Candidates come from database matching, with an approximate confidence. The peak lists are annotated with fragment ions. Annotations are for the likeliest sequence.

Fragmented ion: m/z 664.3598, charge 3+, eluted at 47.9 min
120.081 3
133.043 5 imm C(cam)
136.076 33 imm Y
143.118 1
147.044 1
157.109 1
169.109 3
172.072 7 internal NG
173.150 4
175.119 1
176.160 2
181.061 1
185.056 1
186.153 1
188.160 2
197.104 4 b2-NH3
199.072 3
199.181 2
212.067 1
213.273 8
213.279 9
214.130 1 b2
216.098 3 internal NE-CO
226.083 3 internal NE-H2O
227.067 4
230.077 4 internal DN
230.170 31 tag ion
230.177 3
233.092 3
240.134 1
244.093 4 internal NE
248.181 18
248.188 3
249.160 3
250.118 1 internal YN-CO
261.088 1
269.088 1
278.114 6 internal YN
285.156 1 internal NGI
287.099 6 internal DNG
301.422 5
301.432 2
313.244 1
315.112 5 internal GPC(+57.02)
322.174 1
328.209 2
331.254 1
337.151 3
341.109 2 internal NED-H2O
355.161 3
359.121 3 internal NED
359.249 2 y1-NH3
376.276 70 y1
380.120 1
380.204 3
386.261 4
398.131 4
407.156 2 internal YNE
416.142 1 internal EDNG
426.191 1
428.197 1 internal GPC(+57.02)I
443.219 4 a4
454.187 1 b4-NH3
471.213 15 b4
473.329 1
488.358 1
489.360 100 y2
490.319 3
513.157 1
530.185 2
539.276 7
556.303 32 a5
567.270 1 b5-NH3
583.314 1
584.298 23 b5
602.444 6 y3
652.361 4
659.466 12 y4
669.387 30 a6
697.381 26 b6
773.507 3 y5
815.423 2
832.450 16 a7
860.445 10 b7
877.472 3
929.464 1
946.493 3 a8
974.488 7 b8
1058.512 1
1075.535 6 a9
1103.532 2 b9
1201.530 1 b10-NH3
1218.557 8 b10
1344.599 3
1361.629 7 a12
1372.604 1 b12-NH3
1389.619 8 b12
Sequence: RGPC(+57.02)IIYNEDNGIIK(+229.16)
Reliability: 99%
Not ruled out: none
PTMs: carbamidomethylation on C4 and a TMT 6/10/11-plex tag on K15
Formula: C84[13C]4H144N23[15N]O26S
Monoisotopic mass: 1990.0509 Da
Matched intensity: 79%
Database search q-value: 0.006
From protein: Large ribosomal subunit protein uL4 (Rpl4, Q9D8E6)
Protein's organism: Mus musculus
Stretches of unproven order: R1-G2, P3-C4

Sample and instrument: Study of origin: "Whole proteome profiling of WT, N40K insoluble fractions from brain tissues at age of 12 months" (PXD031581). The sample under study is from Mus musculus. Sample details: run type: fraction series; material: hippocampus; time: 12 months of age; extract: RIPA-insoluble fraction (8 M urea, 2% SDS); tmt mix: wild type and N40K transgenic; fraction: 35. Proteolysis: trypsin. The fragmentation method was HCD, and the measurements were made on Q Exactive HF.